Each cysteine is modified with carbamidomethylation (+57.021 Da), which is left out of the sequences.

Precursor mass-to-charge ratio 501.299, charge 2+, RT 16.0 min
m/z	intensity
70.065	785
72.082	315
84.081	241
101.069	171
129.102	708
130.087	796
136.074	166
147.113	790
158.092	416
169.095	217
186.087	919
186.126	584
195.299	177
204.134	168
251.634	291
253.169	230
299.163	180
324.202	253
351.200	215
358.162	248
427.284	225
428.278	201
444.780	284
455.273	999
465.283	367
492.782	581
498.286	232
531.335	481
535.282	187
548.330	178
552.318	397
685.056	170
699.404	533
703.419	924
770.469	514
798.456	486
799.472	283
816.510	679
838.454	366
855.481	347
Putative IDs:
- NAIRPFVGK 0.99
Calculated monoisotopic mass: 1000.5818 Da
Intensity explained: 69%
Backbone bonds with an ion: 7 of 8
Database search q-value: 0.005
Source protein: Phage tail sheath protein FI (SapgrDRAFT_0910, J0P5E8)
Residues: 362-370
Observed mass: 1000.583 Da
Order not fixed by the main ion series: N1-A2
Peak annotations: y1 (147.11), y2 (204.13), y6 (703.42), y7 (816.51), b2 (186.09), b4 (455.27), b5 (552.32), b6 (699.40), b7 (798.46), b8 (855.48), y1-H2O (129.10), y1-NH3 (130.09), y7-NH3 (799.47), b8-NH3 (838.45), a2 (158.09), a7 (770.47), precursor-NH3++ (492.78), Imm-P (70.07), Imm-V (72.08), Imm-K-NH3 (84.08)

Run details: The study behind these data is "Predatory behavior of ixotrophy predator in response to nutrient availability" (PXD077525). Sample organism: Saprospira sp. CCB-QB6. Sample conditions: strain: CCB-QB6; material: culture supernatant (secreted proteins); medium: high-nutrient; time: 9 h. Proteins were subjected to digestion with trypsin. Recorded with CID fragmentation (instrument: 6550 iFunnel Q-TOF LC/MS).